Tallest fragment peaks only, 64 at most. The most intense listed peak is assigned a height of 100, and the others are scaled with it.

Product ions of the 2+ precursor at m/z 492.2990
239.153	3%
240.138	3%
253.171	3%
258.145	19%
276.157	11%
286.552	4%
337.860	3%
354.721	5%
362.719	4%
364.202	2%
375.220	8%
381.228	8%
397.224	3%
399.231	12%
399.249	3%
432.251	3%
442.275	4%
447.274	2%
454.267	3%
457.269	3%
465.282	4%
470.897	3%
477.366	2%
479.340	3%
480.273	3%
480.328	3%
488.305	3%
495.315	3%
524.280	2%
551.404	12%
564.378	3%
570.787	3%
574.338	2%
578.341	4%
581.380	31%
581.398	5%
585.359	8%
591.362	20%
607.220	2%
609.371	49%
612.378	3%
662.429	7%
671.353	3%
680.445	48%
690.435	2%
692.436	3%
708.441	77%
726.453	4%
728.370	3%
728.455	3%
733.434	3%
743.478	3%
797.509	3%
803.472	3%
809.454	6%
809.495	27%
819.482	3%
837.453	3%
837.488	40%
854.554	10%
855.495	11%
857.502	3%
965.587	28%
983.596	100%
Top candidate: EIRPIVEK (0.99)
Calculated mass: 982.5811 Da
Error: +2.4 ppm
Explained intensity: 54%
Backbone bonds with an ion: 6 of 7
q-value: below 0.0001
Species: Brucella abortus
Order not shown by the fragments: I2-R3
Fragment annotation:
276.157	y2
375.220	y3
488.305	y4
585.359	y5
854.554	y7
399.231	b3
609.371	b5
708.441	b6
354.721	b6++
837.488	b7
258.145	y2-H2O
362.719	y6-NH3++
381.228	b3-H2O
240.138	b4-NH3++
591.362	b5-H2O
690.435	b6-H2O
819.482	b7-H2O
581.380	a5
680.445	a6
480.328	internal-IRPI

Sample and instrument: The biological material was derived from Brucella abortus. Sample conditions: material: cell lysate; extract: Strep-tag affinity pull-down of MpcA (MagStrep XT beads). Cleavage enzyme: trypsin. The instrument used was timsTOF Pro.